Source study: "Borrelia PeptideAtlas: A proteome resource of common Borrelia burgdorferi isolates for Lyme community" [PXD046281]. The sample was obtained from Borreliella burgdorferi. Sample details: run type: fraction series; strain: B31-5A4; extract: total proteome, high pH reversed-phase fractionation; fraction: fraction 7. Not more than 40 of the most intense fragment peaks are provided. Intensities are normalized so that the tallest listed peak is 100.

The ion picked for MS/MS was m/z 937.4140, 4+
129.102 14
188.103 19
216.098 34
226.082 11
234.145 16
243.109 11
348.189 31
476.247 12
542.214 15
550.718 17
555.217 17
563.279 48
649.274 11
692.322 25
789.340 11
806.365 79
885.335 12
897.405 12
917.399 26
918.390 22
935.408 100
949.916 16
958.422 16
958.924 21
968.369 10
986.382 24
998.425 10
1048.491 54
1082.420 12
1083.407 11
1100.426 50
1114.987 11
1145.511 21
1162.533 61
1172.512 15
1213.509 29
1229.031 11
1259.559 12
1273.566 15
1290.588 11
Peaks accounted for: 234.15 -> y2 +SK; 348.19 -> y3 +N; 476.25 -> y4 +Q; 563.28 -> y5 +S; 692.32 -> y6 +E; 806.37 -> y7 +N; 935.41 -> y8 +E; 1048.49 -> y9 +L; 1162.53 -> y10 +N; 1290.59 -> y11 +Q; 216.10 -> b2 +NT; 555.22 -> b5 +SN[+0.9840]H; 986.38 -> b9; 1100.43 -> b10 +N; 550.72 -> b10^2; 1213.51 -> b11 +L; 958.42 -> b18^2; 1114.99 -> b21^2 +PSE; 1229.03 -> b23^2 +NN; 129.10 -> y1-H2O; 789.34 -> y7-NH3; 917.40 -> y8-H2O; 918.39 -> y8-NH3; 1145.51 -> y10-NH3; 1273.57 -> y11-NH3; 968.37 -> b9-H2O; 1082.42 -> b10-H2O; 1083.41 -> b10-NH3; 649.27 -> b12-NH3^2; 949.92 -> b18-NH3^2; 188.10 -> a2; 243.11 -> int NQ; 542.21 -> int PSENN; 958.92 -> b18^2 13C
Rank 1: NTSN[+0.9840]HTNSENLTGNSTKNPSENNQNLENESQNSK
Confidence: tentative, 55%
Other candidates: N[+0.9840]TSNHTNSENLTGNSTKNPSENNQNLENESQNSK - doubtful, 30%; NTSNHTN[+0.9840]SENLTGNSTKNPSENNQNLENESQNSK - doubtful, 10%
Neutral mass: 3745.627 Da